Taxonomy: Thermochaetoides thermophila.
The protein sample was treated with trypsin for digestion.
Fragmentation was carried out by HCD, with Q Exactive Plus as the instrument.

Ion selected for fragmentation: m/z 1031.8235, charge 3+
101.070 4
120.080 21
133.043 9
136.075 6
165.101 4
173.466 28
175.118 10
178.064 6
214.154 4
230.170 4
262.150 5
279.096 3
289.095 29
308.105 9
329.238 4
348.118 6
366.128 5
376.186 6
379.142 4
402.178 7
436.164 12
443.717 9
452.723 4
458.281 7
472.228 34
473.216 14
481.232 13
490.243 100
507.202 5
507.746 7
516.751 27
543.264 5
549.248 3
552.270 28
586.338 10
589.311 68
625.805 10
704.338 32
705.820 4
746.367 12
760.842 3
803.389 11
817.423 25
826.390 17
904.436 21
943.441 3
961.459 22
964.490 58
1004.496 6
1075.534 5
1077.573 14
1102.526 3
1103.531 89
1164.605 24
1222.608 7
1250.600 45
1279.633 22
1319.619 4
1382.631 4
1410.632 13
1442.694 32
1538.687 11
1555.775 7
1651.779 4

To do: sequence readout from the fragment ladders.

For precursor m/z 1031.8235 and charge 3+: neutral mass 3092.449 Da.

The y series goes from the C-terminus, and its starting value is water plus a proton (19.018):
y1 175.118: +156.100 = R
y2 262.150: +87.032 = S
y4 490.243: +228.093 = possibly D + L/I, or E + V, or M + P, or N + N
y5 589.311: +99.068 = V
y6 704.338: +115.027 = D
y7 817.423: +113.085 = L/I
y8 964.490: +147.067 = F
y9 1077.573: +113.083 = L/I
y10 1164.605: +87.032 = S
y11 1279.633: +115.028 = D
y12 1442.694: +163.061 = Y
y13 1555.775: +113.081 = L/I
From the last y ion to the whole peptide (MH+): 1537.68 = a gap, not read here

Stepping through the b ions from the N-terminus, beginning from a proton (1.007):
b1 329.238: +328.231 = V with the terminal +229.16
b2 458.281: +129.043 = E
b3 586.338: +128.057 = Q
b4 746.367: +160.029 = C(+57.02)
b5 803.389: +57.022 = G
b6 904.436: +101.047 = T
b7 961.459: +57.023 = G
b9 1103.531: +142.072 = tentatively A + A
b10 1250.600: +147.069 = F
b11 1410.632: +160.032 = C(+57.02)
b12 1538.687: +128.055 = Q
b13 1651.779: +113.092 = L/I

So far the sequence reads [TMT6plex]-VEQC[Carbamidomethyl]GTG[142.072]FC[Carbamidomethyl]QLYDSLFLDV[228.093]SR, with masses in place of the unread parts. L = Leu or Ile.

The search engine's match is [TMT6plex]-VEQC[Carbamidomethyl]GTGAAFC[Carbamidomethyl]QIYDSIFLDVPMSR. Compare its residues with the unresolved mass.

- AA: calculated 142.074, observed 142.072
- PM: calculated 228.093, observed 228.093
Peptide mass: 3092.461 Da (calculated).

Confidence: secure, 99%
Labelled peaks: {"175.118": "y1", "262.150": "y2", "490.243": "y4", "589.311": "y5", "704.338": "y6", "817.423": "y7", "964.490": "y8", "1077.573": "y9", "1164.605": "y10", "1279.633": "y11", "1442.694": "y12", "1555.775": "y13", "329.238": "b1", "458.281": "b2", "586.338": "b3", "746.367": "b4", "803.389": "b5", "904.436": "b6", "961.459": "b7", "1103.531": "b9", "1250.600": "b10", "1410.632": "b11", "1538.687": "b12", "1651.779": "b13", "472.228": "y4-H2O", "473.216": "y4-NH3", "943.441": "b7-H2O", "1075.534": "a9", "1222.608": "a10", "1382.631": "a11", "279.096": "internal YD", "289.095": "internal QC[Carbamidomethyl]", "308.105": "internal FC[Carbamidomethyl]", "348.118": "internal YDS-H2O", "366.128": "internal YDS", "376.186": "internal FLD", "379.142": "internal AFC[Carbamidomethyl]", "402.178": "internal C[Carbamidomethyl]QI", "436.164": "internal FC[Carbamidomethyl]Q", "507.202": "internal AFC[Carbamidomethyl]Q", "549.248": "internal FC[Carbamidomethyl]QI", "101.070": "imm Q", "120.080": "imm F", "133.043": "imm C(cam)", "136.075": "imm Y", "230.170": "intact tag"}